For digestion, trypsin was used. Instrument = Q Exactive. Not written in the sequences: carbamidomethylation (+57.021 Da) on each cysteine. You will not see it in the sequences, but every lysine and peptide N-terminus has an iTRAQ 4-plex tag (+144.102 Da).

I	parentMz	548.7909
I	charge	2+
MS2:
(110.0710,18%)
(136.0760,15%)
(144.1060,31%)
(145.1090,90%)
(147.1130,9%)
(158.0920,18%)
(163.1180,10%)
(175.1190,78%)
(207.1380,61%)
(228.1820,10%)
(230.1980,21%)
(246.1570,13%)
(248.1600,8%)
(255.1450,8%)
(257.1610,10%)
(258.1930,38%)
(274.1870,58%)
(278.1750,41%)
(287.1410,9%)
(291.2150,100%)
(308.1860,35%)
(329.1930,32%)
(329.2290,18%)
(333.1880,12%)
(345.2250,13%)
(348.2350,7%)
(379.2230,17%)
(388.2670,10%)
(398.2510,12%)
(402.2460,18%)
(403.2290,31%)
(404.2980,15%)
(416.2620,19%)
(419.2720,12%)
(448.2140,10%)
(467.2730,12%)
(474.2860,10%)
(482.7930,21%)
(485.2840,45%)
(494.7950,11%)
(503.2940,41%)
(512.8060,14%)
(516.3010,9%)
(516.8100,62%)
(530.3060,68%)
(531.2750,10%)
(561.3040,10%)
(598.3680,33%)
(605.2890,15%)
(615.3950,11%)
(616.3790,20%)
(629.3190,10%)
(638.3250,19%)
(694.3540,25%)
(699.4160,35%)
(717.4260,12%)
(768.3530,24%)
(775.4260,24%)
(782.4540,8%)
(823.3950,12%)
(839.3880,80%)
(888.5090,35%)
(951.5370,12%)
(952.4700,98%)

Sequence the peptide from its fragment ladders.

Precursor (2+) at m/z 548.7909: neutral mass 1095.567 Da.

y-ion series, C-terminus onward, starting at 19.018 (water plus a proton):
y1 175.1190: +156.1012 = R
y2 274.1870: +99.0680 = V
y3 403.2290: +129.0420 = E
y5 605.2890: +202.0600 = a mass that would fit A + M, or D + S
y6 768.3530: +163.0640 = Y
y7 839.3880: +71.0350 = A
Final y -> MH+: 257.19 = L/I with the terminal +144.10

b ladder, starting at 1.007 for a proton, read from the N-terminus:
b1 258.1930: +257.1857 = L/I with the terminal +144.10
b2 329.2290: +71.0360 = A
b? 694.3540: +365.1250 = residues not identified by this step
b? 823.3950: +129.0410 = E
From: last b ion; to: whole peptide (MH+ - H2O); difference: 255.17 = a mass that would fit R + V

The steps fix LAY(202.0600 Da)EVR, where a mass stands for residues that they leave open. L stands for leucine or isoleucine, which have the same mass.

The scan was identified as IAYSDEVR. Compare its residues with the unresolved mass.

202.0600 Da is SD, whose residues add up to 202.059.
The whole peptide comes to 1095.568 Da, against 1095.567 measured.

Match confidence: high, 99%
Fragment annotation: 145.1090 [tag ion], 839.3880 [y7], 175.1190 [y1], 274.1870 [y2], 258.1930 [b1], 403.2290 [y3], 694.3540 [b5], 768.3530 [y6], 230.1980 [a1], 329.2290 [b2], 158.0920 [y1-NH3], 136.0760 [Y immonium], 605.2890 [y5], 823.3950 [b6], 257.1610 [y2-NH3], 474.2860 [b3-H2O]